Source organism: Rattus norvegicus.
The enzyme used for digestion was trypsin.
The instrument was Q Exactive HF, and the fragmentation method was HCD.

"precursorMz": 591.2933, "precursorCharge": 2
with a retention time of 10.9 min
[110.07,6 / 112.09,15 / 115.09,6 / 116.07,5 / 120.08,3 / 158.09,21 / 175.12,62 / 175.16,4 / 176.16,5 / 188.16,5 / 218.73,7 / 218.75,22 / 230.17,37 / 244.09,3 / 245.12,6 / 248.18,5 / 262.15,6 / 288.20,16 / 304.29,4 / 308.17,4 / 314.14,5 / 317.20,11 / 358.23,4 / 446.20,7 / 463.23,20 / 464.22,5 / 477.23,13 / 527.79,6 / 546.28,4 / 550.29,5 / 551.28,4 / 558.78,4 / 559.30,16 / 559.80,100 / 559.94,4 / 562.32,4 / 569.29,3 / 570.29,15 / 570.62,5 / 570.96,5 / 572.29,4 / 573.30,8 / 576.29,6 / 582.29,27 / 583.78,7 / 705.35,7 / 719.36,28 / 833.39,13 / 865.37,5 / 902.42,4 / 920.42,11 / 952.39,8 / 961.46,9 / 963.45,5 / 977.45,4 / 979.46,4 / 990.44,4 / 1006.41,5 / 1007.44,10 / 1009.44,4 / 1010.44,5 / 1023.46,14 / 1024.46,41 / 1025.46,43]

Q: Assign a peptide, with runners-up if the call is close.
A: (tmt)-SC(cam)LENSSR (0.99)

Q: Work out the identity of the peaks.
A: 112.09 -> imm R-17, 158.09 -> y_1-17, 175.12 -> y_1, 230.17 -> cleaved tag, 245.12 -> y_2-17, 262.15 -> y_2, 317.20 -> b_1, 446.20 -> y_4-17, 463.23 -> y_4, 477.23 -> b_2, 562.32 -> a_3, 582.29 -> precursor-18(2+), 705.35 -> y_6, 719.36 -> b_4, 833.39 -> b_5, 865.37 -> y_7, 902.42 -> b_6-18, 920.42 -> b_6, 979.46 -> a_7, 990.44 -> b_7-17, 1007.44 -> b_7

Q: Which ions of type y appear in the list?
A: y1, y2, y4, y6 and y7.

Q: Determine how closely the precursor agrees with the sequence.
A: The computed m/z is 591.2927; the error is therefore +0.9 ppm.

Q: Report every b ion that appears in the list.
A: b1, b2, b4, b5, b6 and b7.

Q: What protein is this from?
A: DNA-directed RNA polymerase subunit beta (Polr2b, A6JCV0), residues 223 to 230.